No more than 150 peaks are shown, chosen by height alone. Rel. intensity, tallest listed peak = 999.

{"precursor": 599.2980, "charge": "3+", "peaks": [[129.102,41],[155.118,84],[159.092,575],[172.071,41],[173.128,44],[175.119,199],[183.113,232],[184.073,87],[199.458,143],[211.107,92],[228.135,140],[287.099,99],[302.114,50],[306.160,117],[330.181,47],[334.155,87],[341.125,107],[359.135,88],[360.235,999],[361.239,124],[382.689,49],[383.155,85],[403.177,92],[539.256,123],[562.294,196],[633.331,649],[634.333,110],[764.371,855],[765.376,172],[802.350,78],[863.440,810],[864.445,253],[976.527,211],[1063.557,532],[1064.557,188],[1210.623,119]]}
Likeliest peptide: LNGDWFSIVMASDK(+57.02)R - 0.90
Chemical formula: C79H122N22O24S
Theoretical neutral mass: 1794.8723 Da
Share of listed intensity explained: 87%
Bonds covered: 10 of 14
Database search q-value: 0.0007
Order not shown by the fragments: L1-N2, G3-W5, S12-D13
Peak identities: y1 at 175.119; y2 at 360.235; y4 at 562.294; y5 at 633.331; y6 at 764.371; y6++ at 382.689; y7 at 863.440; y8 at 976.527; y9 at 1063.557; y10 at 1210.623; b2 at 228.135; b2-NH3 at 211.107; b4-NH3 at 383.155; b7-H2O at 802.350; NG internal at 172.071; NGD internal at 287.099; DW internal at 302.114; WF-CO internal at 306.160; WF internal at 334.155; GDW internal at 359.135; immonium W at 159.092; y2 13C at 361.239; y5 13C at 634.333; y6 13C at 765.376; y7 13C at 864.445; y9 13C at 1064.557

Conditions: The specimen is from Rattus norvegicus. The sample: method: nanoLC-MS/MS, data-dependent acquisition, label-free. Protease: trypsin.